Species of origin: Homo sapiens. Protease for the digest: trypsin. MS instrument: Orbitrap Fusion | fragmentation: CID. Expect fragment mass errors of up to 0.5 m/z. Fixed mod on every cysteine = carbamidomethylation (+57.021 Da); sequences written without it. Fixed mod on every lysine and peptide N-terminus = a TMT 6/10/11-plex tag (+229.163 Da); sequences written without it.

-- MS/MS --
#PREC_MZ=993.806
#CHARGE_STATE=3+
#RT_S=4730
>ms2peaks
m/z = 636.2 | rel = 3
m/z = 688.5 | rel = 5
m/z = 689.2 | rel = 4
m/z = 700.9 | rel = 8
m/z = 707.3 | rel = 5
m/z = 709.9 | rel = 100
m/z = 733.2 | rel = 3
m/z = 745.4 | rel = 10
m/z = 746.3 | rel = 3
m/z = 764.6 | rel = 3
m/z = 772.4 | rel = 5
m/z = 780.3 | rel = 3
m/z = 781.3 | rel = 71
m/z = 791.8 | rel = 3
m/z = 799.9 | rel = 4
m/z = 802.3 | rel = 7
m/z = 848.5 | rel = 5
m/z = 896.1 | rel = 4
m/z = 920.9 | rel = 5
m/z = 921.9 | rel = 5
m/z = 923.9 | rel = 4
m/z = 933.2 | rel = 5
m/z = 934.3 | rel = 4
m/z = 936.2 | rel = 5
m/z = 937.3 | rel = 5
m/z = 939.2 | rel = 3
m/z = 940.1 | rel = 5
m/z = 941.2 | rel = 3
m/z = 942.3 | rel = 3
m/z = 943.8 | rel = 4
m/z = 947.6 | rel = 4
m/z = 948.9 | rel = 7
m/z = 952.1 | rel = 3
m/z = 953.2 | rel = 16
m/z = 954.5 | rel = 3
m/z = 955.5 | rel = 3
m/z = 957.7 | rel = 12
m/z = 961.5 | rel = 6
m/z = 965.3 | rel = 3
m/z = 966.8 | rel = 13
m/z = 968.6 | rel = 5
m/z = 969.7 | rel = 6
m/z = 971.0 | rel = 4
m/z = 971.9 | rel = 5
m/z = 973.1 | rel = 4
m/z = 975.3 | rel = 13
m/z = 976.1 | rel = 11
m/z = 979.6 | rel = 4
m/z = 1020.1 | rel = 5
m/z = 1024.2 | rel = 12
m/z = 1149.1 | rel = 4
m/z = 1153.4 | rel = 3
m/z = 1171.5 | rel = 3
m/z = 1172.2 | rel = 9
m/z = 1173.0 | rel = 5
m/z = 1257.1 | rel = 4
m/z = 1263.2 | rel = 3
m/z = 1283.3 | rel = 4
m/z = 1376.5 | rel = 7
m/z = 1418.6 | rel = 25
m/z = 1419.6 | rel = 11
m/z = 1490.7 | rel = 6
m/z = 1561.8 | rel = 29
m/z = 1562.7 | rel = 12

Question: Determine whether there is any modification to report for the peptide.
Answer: No.

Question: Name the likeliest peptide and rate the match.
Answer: AECSEDVENLNAPPAEAGYDQNK [confident, 99%]

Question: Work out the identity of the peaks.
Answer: 733.2 [y4], 953.2 [y6], 1024.2 [y7], 1153.4 [y8], 1418.6 [y11], 709.9 [y11^2], 745.4 [y12^2], 802.3 [y13^2], 1376.5 [b10], 1490.7 [b11], 1561.8 [b12], 781.3 [b12^2], 1419.6 [y11+i], 1562.7 [b12+i]

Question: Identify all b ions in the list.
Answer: b10, b11 and b12.

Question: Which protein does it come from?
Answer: Zinc finger homeobox protein 4 (ZFHX4, Q86UP3), residues 2730 to 2752.

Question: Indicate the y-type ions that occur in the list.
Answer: y4, y6, y7, y8, y11, y12 and y13.

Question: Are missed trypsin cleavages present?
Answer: No, none.